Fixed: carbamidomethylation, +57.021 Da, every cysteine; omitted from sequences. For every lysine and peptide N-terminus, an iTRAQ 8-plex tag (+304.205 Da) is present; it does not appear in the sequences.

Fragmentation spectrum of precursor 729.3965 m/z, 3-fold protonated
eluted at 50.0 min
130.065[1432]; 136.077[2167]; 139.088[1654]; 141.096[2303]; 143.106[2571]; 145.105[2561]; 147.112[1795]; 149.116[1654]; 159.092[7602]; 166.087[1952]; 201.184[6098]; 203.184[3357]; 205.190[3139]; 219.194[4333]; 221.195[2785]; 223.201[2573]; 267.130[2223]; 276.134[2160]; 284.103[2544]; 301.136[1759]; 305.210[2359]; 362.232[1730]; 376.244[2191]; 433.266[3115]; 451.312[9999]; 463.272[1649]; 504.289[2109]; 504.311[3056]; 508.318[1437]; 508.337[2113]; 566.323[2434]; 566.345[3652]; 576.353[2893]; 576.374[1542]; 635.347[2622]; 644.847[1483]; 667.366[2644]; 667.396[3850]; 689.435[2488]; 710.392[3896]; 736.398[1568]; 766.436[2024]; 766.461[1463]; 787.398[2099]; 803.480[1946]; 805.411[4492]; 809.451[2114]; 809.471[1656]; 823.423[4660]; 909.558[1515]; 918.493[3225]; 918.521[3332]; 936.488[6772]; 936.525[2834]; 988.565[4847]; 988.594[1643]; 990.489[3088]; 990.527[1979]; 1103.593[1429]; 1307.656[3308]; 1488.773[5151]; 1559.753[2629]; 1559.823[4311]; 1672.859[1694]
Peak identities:
451.312: y(1) +K
566.345: y(2) +D
667.396: y(3) +T
766.461: y(4) +V
433.266: b(1) +Q
504.311: b(2) +A
635.347: b(3) +M
736.398: b(4) +T
823.423: b(5) +S
936.525: b(6) +I
1307.656: b(9) +WNA
805.411: b(5)-H2O
918.493: b(6)-H2O
159.092: imm W
305.210: tag ion
Sequences that fit: {"QAMTSIWNALVTDK": "90%"}
Modified residues: only the fixed ones; Chemical formula: C83[13C]14H160N24[15N]2O28S; Monoisotopic mass: 2185.2026 Da; Precursor mass error: -16.0 ppm; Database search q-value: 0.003; Taxon: Felis catus; Precursor neutral mass: 2185.168 Da

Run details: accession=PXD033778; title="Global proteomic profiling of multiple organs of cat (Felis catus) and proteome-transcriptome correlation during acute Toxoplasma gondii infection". The sample is from Felis catus. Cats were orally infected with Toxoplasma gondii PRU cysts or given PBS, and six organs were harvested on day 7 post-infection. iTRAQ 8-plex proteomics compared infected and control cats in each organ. Sample details: time: 7 days post-infection. Protease for the digest: trypsin. MS/MS acquired on TripleTOF 5600.